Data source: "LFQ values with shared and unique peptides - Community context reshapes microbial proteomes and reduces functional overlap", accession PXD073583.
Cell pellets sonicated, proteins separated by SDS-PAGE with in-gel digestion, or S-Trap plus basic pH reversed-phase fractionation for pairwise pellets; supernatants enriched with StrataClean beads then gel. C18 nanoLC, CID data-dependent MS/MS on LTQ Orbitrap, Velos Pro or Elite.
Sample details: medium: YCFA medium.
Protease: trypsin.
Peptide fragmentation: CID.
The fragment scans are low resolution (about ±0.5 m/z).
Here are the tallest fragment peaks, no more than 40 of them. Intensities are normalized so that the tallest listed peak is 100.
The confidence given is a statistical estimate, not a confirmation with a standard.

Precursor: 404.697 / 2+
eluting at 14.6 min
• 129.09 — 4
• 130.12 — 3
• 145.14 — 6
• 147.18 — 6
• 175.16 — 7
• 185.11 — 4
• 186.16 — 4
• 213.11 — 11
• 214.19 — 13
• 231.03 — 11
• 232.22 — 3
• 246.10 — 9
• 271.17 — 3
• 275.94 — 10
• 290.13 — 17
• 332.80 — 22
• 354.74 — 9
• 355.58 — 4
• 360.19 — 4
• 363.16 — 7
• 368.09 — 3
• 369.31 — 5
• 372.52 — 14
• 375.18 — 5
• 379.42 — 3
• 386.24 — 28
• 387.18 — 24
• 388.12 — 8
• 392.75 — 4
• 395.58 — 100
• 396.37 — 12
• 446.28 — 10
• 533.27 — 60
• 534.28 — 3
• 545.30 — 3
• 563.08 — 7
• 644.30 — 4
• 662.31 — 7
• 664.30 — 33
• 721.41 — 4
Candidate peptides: {"SGMSAEVK": "99%"}
Modified residues: none
Calculated monoisotopic mass: 807.3797 Da
Intensity explained: 61%
Cleavages seen: 7 of 7
Protein's organism: Butyrivibrio fibrisolvens
Order not shown by the fragments: none
Annotation: 129.09 [y1-H2O] | 145.14 [b2] | 147.18 [y1] | 246.10 [y2] | 275.94 [b3] | 332.80 [y6^2+] | 363.16 [b4] | 375.18 [y3] | 395.58 [precursor-H2O^2+] | 446.28 [y4] | 533.27 [y5] | 534.28 [y5 isotope] | 545.30 [b6-H2O] | 563.08 [b6] | 644.30 [b7-H2O] | 662.31 [b7] | 664.30 [y6] | 721.41 [y7]